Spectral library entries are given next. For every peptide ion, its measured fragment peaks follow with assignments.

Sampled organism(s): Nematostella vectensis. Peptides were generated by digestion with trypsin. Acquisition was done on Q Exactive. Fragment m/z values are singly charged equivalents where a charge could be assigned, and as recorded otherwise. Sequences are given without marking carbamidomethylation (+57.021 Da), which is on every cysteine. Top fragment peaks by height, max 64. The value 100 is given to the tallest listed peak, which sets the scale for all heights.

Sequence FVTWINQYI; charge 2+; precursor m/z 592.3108
84.0449 10 imm(Q-NH3)
84.0812 2
86.0970 100 imm(L/I)
87.0557 7 imm(N)
91.0547 5
101.0713 11 imm(Q)
102.0556 4
104.0530 5
110.0718 8
119.0493 4
120.0810 36 imm(F)
129.0658 2
129.1023 5
130.0654 2
132.0766 8
132.1019 20 y1
136.0757 81 imm(Y)
147.0767 2
157.1335 8
159.0913 7 imm(W)
166.0864 4
173.1286 1 internal VT-CO
182.0810 1
183.1491 2
185.1283 4
200.1400 1 internal IN-CO
201.1231 6 internal VT
203.1387 1
211.1435 2
219.1492 24 a2
226.0824 5
228.1342 5 internal IN
229.1174 3
229.1543 2
243.1091 15 internal NQ
244.1659 2
247.1074 2
247.1442 11 b2
253.0332 4
260.1386 4 internal TW-CO
288.1342 9 internal TW
295.1653 9 y2
314.1326 2
330.1805 5 b3-H2O
348.1911 5 b3
355.0690 4
356.1912 4 internal INQ
361.1505 1
381.2007 1
401.2181 3 internal TWI
405.2132 2 y3-H2O
406.1714 4 internal NQY
506.2763 4 a4
516.2581 8 b4-H2O
534.2702 2 b4
583.3284 2
619.3595 7 a5
643.3201 3
647.3530 2 b5
648.3571 2
713.3261 2
773.3395 2
890.4570 1
958.4120 5
Conf.: 99%

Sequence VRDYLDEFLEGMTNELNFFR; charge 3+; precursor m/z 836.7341
175.1194 34 y1
187.0721 12 internal EG
210.5538 6
215.1390 7
228.1316 7
244.0936 6 internal NE
244.1653 6
278.1161 7
286.1386 7
321.1758 14
322.1859 28 y2
384.0500 7
432.2063 8
469.2557 12 y3
477.5707 7
583.3002 42 y4
696.3829 49 y5
709.3923 8
762.3764 29 b6
768.7777 7
806.4302 8
825.4287 12 y6
826.4158 7
852.8888 11
891.4181 87 b7
918.5297 8
939.4659 48 y7
1038.4858 100 b8
1040.5072 62 y8
1124.5817 11
1151.5886 31 b9
1152.5745 15
1228.5651 54 y10
1229.5886 36
1280.5995 17 b10
1337.6400 28 b11
1339.6101 26 y11-H2O
1357.6403 30 y11
Conf.: 99%

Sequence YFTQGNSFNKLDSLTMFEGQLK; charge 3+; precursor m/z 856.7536
181.0972 5
183.1491 15
199.1807 35
211.1444 14
215.1391 8
226.1187 8
227.1754 13
230.1135 9
260.1966 11 y2
282.1092 12
283.1437 52 a2
311.1392 17 b2
412.1813 5 b3
445.2802 14 y4
574.3173 9 y5
632.3239 13
660.3399 8
721.3876 33 y6
763.3604 8
839.4021 10
845.9218 7
848.9393 7
852.4266 23 y7
878.3992 17
892.3839 12
953.4780 51 y8
965.9808 10
966.4672 8
969.4653 12
974.4756 10
984.9848 7
993.4184 28
997.4913 19
1015.0202 14 y18++
1032.4934 8
1064.4542 42
1066.4965 17
1067.5139 56
1071.0270 8
1091.0546 7
1122.4899 27
1135.4958 42
1153.5894 12 y10
1167.5258 7
1170.5559 32
1171.0378 14
1206.5936 7
1235.5645 15
1236.5909 12
1268.6144 22 y11
1348.6550 24
1381.7012 8 y12
1617.8252 8
1693.7916 6
1816.8740 38
1818.8956 45
1834.8907 81
1889.9218 31
1965.9326 100
2030.0061 16
2157.0757 11 y19
2176.0723 41
2258.1123 53 y20
2314.0906 17
Conf.: 99%